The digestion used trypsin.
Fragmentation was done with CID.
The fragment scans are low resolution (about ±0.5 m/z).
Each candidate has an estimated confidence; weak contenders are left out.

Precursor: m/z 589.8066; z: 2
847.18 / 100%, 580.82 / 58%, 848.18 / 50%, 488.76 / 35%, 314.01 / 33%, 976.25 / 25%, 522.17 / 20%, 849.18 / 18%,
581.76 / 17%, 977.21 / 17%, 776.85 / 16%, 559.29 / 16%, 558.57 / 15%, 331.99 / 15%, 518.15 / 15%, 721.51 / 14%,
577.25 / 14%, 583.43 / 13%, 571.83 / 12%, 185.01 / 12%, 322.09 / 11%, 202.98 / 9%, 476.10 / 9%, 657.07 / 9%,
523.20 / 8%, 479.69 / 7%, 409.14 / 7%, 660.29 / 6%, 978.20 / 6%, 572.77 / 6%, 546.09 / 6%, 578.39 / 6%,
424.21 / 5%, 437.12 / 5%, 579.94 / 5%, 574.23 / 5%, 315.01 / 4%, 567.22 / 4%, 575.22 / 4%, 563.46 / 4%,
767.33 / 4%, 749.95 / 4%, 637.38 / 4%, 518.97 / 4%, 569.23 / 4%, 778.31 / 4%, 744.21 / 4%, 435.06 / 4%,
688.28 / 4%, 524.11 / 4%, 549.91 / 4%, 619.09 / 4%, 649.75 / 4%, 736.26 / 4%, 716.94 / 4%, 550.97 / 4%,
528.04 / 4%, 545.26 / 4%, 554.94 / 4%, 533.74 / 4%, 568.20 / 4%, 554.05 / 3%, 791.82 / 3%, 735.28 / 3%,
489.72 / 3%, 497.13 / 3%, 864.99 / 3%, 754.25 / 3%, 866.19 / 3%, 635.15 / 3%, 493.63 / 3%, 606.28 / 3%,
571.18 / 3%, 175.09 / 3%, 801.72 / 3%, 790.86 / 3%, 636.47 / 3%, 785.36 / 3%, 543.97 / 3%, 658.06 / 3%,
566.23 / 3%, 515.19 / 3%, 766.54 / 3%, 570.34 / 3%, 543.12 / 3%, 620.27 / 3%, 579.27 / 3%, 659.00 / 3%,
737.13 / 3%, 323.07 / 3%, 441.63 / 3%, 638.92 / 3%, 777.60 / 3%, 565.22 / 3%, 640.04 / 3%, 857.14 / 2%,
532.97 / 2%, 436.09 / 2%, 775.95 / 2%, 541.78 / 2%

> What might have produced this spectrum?
TTEPDISIFR [high]

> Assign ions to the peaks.
y7: 847.18
parent-18(2+): 580.82
y7 M+1: 848.18
y8(2+): 488.76
b3-18: 314.01
y8: 976.25
y4: 522.17
y8 M+1: 977.21
b3: 331.99
b2-18: 185.01
y2: 322.09
b2: 202.98
b6: 657.07
y4 M+1: 523.20
b7: 744.21
y3: 435.06
b6 M+1: 658.06

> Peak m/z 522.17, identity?
That's y4 at m/z 522.17, in other words the last 4 residues (SIFR), charge 1+.